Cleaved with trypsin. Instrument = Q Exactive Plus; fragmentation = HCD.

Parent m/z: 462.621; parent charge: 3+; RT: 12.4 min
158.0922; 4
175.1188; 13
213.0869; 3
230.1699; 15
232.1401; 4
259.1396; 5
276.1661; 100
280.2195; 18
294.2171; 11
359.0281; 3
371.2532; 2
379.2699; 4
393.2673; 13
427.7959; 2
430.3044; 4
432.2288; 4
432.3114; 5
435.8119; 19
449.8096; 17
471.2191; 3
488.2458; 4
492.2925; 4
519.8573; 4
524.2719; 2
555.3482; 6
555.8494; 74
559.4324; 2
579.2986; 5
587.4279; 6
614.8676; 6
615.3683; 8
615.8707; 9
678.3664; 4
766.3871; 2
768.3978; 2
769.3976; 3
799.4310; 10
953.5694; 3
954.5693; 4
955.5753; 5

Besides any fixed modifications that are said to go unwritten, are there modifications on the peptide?
Yes, the following: a TMT 6/10/11-plex tag on the N-terminus and a TMT 6/10/11-plex tag on K1.

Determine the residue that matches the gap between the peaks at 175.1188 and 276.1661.
The match is threonine (T): gap 101.0473, residue mass 101.0477.

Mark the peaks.
158.09 [y1-NH3], 175.12 [y1], 213.09 [int(PD)], 230.17 [intact tag], 259.14 [y2-NH3], 276.17 [y2], 294.22 [b1++], 393.27 [b3++], 449.81 [b4++], 471.22 [y4-NH3], 488.25 [y4], 524.27 [int(PTIPD)], 555.85 [b6++], 559.43 [a1], 587.43 [b1], 799.43 [y7]

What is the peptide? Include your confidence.
[TMT6plex]-K[TMT6plex]PTIPDTR
Estimated probability: 0.99

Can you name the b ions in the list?
b1, b3, b4 and b6.